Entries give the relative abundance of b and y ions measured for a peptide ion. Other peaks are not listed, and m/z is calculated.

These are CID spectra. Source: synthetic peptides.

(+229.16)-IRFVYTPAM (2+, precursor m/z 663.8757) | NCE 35
221.095	40	y2
318.148	420	y3
343.254	80	b1
373.250	50	b4²⁺
419.196	90	y4
454.781	90	b5²⁺
492.752	60	y8²⁺
499.355	90	b2
505.305	440	b6²⁺
553.832	310	b7²⁺
582.259	50	y5
589.350	999	b8²⁺
646.424	250	b3
745.492	120	b4
828.396	10	y7
908.556	250	b5
984.497	80	y8
1009.603	819	b6
1106.656	10	b7
1177.693	90	b8

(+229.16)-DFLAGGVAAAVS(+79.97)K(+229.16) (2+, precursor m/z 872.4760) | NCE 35
345.197	270	b1
376.276	999	y1
428.231	40	y6²⁺
477.765	50	y7²⁺
492.266	110	b2
506.276	20	y8²⁺
534.786	20	y9²⁺
543.274	100	y2
570.305	100	y10²⁺
605.350	280	b3
626.847	410	y11²⁺
642.343	220	y3
676.387	280	b4
700.381	310	y12²⁺
713.380	200	y4
733.408	180	b5
784.417	200	y5
790.430	509	b6
855.454	430	y6
889.498	410	b7
954.522	30	y7
960.535	350	b8
1011.544	70	y8
1031.572	260	b9
1068.565	110	y9
1102.609	290	b10
1139.602	150	y10
1201.678	180	b11
1252.686	70	y11
1368.676	130	b12
1399.755	180	y12

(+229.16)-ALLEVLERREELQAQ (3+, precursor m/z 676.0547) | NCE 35
218.114	63	y2
301.207	74	b1
346.172	11	y3
414.291	116	b2
437.225	32	y7²⁺
459.256	21	y4
515.275	999	y8²⁺
527.375	200	b3
577.361	200	b8²⁺
579.797	32	y9²⁺
588.299	32	y5
636.339	21	y10²⁺
655.411	200	b9²⁺
656.418	799	b4
685.873	631	y11²⁺
719.933	210	b10²⁺
750.394	42	y12²⁺
755.486	210	b5
784.454	263	b11²⁺
806.936	32	y13²⁺
840.996	147	b12²⁺
863.478	105	y14²⁺
868.570	137	b6
873.442	74	y7
905.025	105	b13²⁺
940.544	21	b14²⁺
997.613	315	b7
1029.544	32	y8
1153.714	11	b8

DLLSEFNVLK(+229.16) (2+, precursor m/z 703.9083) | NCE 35
229.118	70	b2
342.202	70	b3
376.276	609	y1
425.273	40	y5²⁺
429.234	30	b4
489.360	999	y2
489.795	70	y6²⁺
533.311	60	y7²⁺
558.277	50	b5
588.428	210	y3
589.853	180	y8²⁺
646.395	60	y9²⁺
819.388	70	b7
849.540	200	y5
918.457	659	b8
978.582	90	y6
1031.541	410	b9
1065.614	190	y7

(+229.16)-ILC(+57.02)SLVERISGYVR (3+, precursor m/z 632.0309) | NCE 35
274.187	20	y2
343.254	120	b1
425.748	390	y7²⁺
437.251	20	y3
456.338	90	b2
490.270	30	y8²⁺
494.272	100	y4
539.804	20	y9²⁺
581.304	240	y5
596.346	50	y10²⁺
600.852	240	b8²⁺
616.369	120	b3
639.862	40	y11²⁺
657.394	50	b9²⁺
694.388	230	y6
700.910	70	b10²⁺
703.401	210	b4
719.877	150	y12²⁺
729.421	180	b11²⁺
776.419	470	y13²⁺
810.953	999	b12²⁺
816.485	220	b5
850.489	20	y7
860.487	370	b13²⁺
915.553	120	b6
1044.596	120	b7

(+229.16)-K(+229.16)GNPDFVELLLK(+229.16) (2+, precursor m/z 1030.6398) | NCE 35
376.276	330	y1
489.360	300	y2
545.857	10	y7²⁺
559.324	110	b6²⁺
587.428	290	b1
602.444	220	y3
603.371	40	y8²⁺
608.858	80	b7²⁺
644.450	100	b2
673.379	480	b8²⁺
715.528	290	y4
729.922	599	b9²⁺
737.429	40	y11²⁺
758.492	519	b3
786.464	280	b10²⁺
843.006	100	b11²⁺
844.570	210	y5
855.545	70	b4
943.639	190	y6
970.572	999	b5
1090.707	819	y7
1117.641	130	b6
1205.734	20	y8
1216.709	120	b7
1302.787	460	y9
1345.752	310	b8
1416.830	100	y10
1458.836	270	b9
1473.851	290	y11
1571.920	370	b10
1685.004	430	b11

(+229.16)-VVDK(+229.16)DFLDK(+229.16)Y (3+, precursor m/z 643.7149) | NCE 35
329.239	90	b1
428.307	50	b2
450.800	30	b4²⁺
457.763	50	y5²⁺
508.313	999	b5²⁺
515.276	50	y6²⁺
539.339	549	y2
543.334	380	b3
581.847	140	b6²⁺
654.366	40	y3
693.905	689	y7²⁺
695.903	509	b8²⁺
751.419	90	y8²⁺
767.450	70	y4
800.953	250	y9²⁺
900.592	20	b4
914.518	330	y5
1015.619	20	b5
1029.545	20	y6
1162.687	10	b6
1390.798	20	b8

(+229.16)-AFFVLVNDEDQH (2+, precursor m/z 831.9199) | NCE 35
284.135	61	y2
301.207	136	b1
379.141	30	y6²⁺
399.162	76	y3
428.675	61	y7²⁺
448.276	166	b2
485.217	76	y8²⁺
528.205	272	y4
534.751	394	y9²⁺
595.344	484	b3
608.286	560	y10²⁺
643.232	182	y5
681.820	121	y11²⁺
694.413	954	b4
757.275	515	y6
807.497	848	b5
856.343	318	y7
906.565	999	b6
969.427	288	y8
1020.608	303	b7
1068.496	272	y9
1135.635	711	b8
1215.564	121	y10
1264.677	272	b9
1362.632	197	y11
1379.704	848	b10
1507.763	908	b11

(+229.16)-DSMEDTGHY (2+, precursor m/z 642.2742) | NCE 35
296.622	60	y5²⁺
319.140	160	y2
345.197	40	b1
361.143	20	y6²⁺
376.162	40	y3
432.229	10	b2
477.209	330	y4
551.737	999	b8²⁺
563.270	40	b3
592.236	50	y5
692.312	90	b4
807.339	799	b5
908.387	150	b6
939.351	40	y8
965.408	719	b7